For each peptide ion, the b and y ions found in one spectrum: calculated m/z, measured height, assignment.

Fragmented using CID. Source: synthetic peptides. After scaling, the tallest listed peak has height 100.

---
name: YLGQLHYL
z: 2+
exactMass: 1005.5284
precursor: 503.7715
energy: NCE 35
mz: [277.155, 295.165, 334.176, 422.240, 432.224, 438.224, 462.235, 545.308, 575.319, 673.367, 712.378, 730.388, 843.472, 875.441]
y: [25, 3, 2, 2, 5, 16, 4, 8, 2, 3, 5, 100, 4, 6]
ann: ["b2", "y2", "b3", "y7++", "y3", "b7++", "b4", "y4", "b5", "y5", "b6", "y6", "y7", "b7"]

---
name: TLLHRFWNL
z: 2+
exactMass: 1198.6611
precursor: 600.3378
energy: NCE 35
mz: [215.139, 246.145, 328.223, 384.729, 432.224, 436.730, 465.282, 477.769, 493.272, 534.791, 549.814, 579.293, 621.383, 735.394, 768.452, 872.453, 954.531, 985.537]
y: [13, 7, 5, 2, 5, 36, 12, 16, 90, 100, 10, 9, 17, 30, 16, 46, 24, 29]
ann: ["b2", "y2", "b3", "b6++", "y3", "y6++", "b4", "b7++", "y7++", "b8++", "y8++", "y4", "b5", "y5", "b6", "y6", "b7", "y7"]

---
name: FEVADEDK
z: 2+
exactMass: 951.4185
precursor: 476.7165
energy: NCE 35
mz: [262.140, 277.118, 376.187, 391.182, 447.224, 506.209, 562.251, 577.246, 676.315, 691.293, 805.357, 806.320]
y: [4, 51, 10, 3, 3, 6, 2, 32, 100, 2, 5, 5]
ann: ["y2", "b2", "b3", "y3", "b4", "y4", "b5", "y5", "y6", "b6", "y7", "b7"]

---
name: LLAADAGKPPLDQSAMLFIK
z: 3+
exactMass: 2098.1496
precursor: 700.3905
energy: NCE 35
mz: [227.175, 298.213, 369.250, 370.719, 484.277, 555.314, 612.335, 645.856, 651.390, 680.371, 689.372, 722.427, 740.430, 744.418, 772.929, 808.447, 809.459, 865.961, 901.479, 937.518, 993.540, 1052.544, 1359.734]
y: [5, 5, 4, 1, 5, 7, 1, 3, 3, 6, 2, 2, 2, 5, 46, 31, 10, 53, 34, 100, 2, 2, 3]
ann: ["b2", "b3", "b4", "b8++", "b5", "b6", "b7", "b13++", "y5", "y12++", "b14++", "y6", "b8", "y13++", "y14++", "y15++", "y7", "y16++", "y17++", "y8", "y19++", "y9", "y12"]

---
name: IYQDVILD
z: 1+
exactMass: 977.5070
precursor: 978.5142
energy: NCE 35
mz: [405.213, 459.281, 520.240, 574.308, 619.309, 702.367, 732.393, 845.477]
y: [3, 2, 5, 3, 33, 3, 90, 100]
ann: ["b3", "y4", "b4", "y5", "b5", "y6", "b6", "b7"]

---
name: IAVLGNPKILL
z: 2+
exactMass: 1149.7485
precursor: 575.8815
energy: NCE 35
mz: [185.128, 245.186, 284.197, 358.270, 397.281, 434.287, 454.302, 483.821, 486.365, 510.334, 519.340, 568.345, 583.418, 665.398, 697.461, 754.482, 793.493, 867.566, 906.577, 966.635, 1019.661, 1037.672]
y: [6, 14, 15, 3, 12, 2, 12, 10, 3, 100, 7, 12, 9, 3, 9, 29, 11, 18, 49, 12, 28, 1]
ann: ["b2", "y2", "b3", "y3", "b4", "y8++", "b5", "y9++", "y4", "b10++", "y10++", "b6", "y5", "b7", "y6", "y7", "b8", "y8", "b9", "y9", "b10", "y10"]

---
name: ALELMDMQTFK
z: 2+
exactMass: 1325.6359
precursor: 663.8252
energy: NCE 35
mz: [294.181, 314.171, 327.668, 395.229, 427.255, 450.701, 523.287, 558.296, 571.765, 628.307, 654.328, 673.323, 769.355, 804.363, 900.395, 932.422, 1013.479, 1033.469, 1142.522, 1180.538]
y: [6, 15, 2, 18, 18, 5, 12, 22, 26, 6, 100, 5, 50, 11, 50, 13, 33, 8, 17, 11]
ann: ["y2", "b3", "y5++", "y3", "b4", "y7++", "y4", "b5", "y9++", "y10++", "y5", "b6", "y6", "b7", "y7", "b8", "y8", "b9", "y9", "b10"]

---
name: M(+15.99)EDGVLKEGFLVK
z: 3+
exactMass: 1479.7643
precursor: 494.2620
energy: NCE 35
mz: [359.265, 392.112, 410.750, 467.292, 488.226, 545.337, 563.355, 602.850, 661.286, 667.372, 692.398]
y: [9, 9, 64, 100, 18, 55, 27, 100, 9, 64, 45]
ann: ["y3", "b3", "y7++", "y8++", "b9++", "y10++", "y5", "y11++", "b6", "y12++", "y6"]

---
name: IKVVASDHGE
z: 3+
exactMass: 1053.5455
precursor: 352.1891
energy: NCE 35
mz: [148.060, 171.574, 205.082, 220.665, 242.186, 256.184, 272.604, 299.700, 308.122, 341.255, 342.141, 407.190, 425.743, 440.323, 454.253, 457.168, 471.238, 511.360, 544.200, 598.392, 615.237]
y: [3, 8, 5, 6, 100, 27, 37, 24, 29, 3, 5, 10, 10, 16, 13, 18, 92, 11, 76, 5, 19]
ann: ["y1", "y3++", "y2", "b4++", "b2", "b5++", "y5++", "b6++", "y6++", "b3", "y3", "y8++", "b8++", "b4", "b9++", "y4", "y9++", "b5", "y5", "b6", "y6"]

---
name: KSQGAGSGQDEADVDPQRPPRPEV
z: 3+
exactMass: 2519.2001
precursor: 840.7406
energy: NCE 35
mz: [337.167, 344.193, 472.251, 489.778, 529.273, 538.304, 595.817, 597.336, 616.305, 645.352, 694.388, 702.865, 723.311, 738.384, 801.385, 802.905, 860.418, 913.917, 916.412, 924.448, 952.958, 996.474, 1024.985, 1045.454, 1060.504, 1075.601, 1089.020, 1153.044, 1196.560, 1202.068, 1231.519, 1289.696, 1445.614]
y: [2, 2, 12, 2, 5, 100, 6, 2, 1, 19, 19, 2, 2, 10, 7, 24, 5, 3, 8, 2, 12, 8, 25, 3, 9, 20, 31, 5, 34, 1, 13, 2, 24]
ann: ["b8++", "b3", "b5", "y8++", "b6", "y9++", "y10++", "y5", "b7", "y11++", "y6", "y12++", "b15++", "y13++", "b9", "y14++", "y15++", "b18++", "b10", "y16++", "y17++", "y18++", "y19++", "b11", "y20++", "y9", "b21++", "y22++", "y23++", "b23++", "b13", "y11", "b15"]

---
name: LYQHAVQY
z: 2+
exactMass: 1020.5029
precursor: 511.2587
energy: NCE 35
mz: [182.081, 277.155, 310.140, 356.692, 405.213, 409.208, 420.722, 454.717, 480.245, 542.272, 613.309, 617.304, 712.378, 745.363, 840.436, 908.426]
y: [25, 7, 25, 6, 2, 3, 100, 2, 6, 3, 7, 3, 71, 11, 70, 1]
ann: ["y1", "b2", "y2", "b6++", "b3", "y3", "b7++", "y7++", "y4", "b4", "b5", "y5", "b6", "y6", "b7", "y7"]

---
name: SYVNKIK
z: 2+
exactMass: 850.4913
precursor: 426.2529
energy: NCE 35
mz: [147.113, 251.103, 251.671, 260.197, 301.205, 350.171, 382.737, 388.292, 464.214, 502.335, 592.309, 601.403, 705.393]
y: [6, 35, 4, 4, 4, 7, 13, 4, 1, 33, 4, 100, 14]
ann: ["y1", "b2", "y4++", "y2", "y5++", "b3", "y6++", "y3", "b4", "y4", "b5", "y5", "b6"]

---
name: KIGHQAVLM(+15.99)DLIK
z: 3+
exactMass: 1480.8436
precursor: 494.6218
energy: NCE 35
mz: [147.113, 187.144, 218.637, 242.186, 244.658, 260.197, 282.666, 299.208, 318.185, 367.719, 373.281, 374.717, 424.252, 436.267, 459.770, 488.308, 523.799, 555.292, 564.325, 592.329, 611.834, 620.840, 635.362, 668.376, 677.382, 734.431, 748.427, 847.496, 918.533, 1046.591]
y: [10, 4, 4, 7, 12, 12, 8, 3, 35, 60, 12, 15, 92, 25, 11, 100, 22, 19, 15, 7, 14, 25, 43, 26, 100, 35, 58, 39, 14, 1]
ann: ["y1", "y3++", "b4++", "b2", "y4++", "y2", "b5++", "b3", "b6++", "b7++", "y3", "y6++", "y7++", "b4", "y8++", "y4", "y9++", "b10++", "b5", "y10++", "b11++", "y11++", "b6", "b12++", "y12++", "b7", "y6", "y7", "y8", "y9"]

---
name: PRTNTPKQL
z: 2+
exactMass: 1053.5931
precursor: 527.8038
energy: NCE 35
mz: [243.158, 254.161, 260.160, 334.180, 355.209, 388.255, 398.227, 462.257, 469.252, 485.308, 570.299, 586.356, 795.447, 801.446]
y: [18, 5, 14, 2, 2, 2, 7, 69, 5, 15, 34, 2, 100, 2]
ann: ["y4++", "b2", "y2", "b6++", "b3", "y3", "b7++", "b8++", "b4", "y4", "b5", "y5", "b7", "y7"]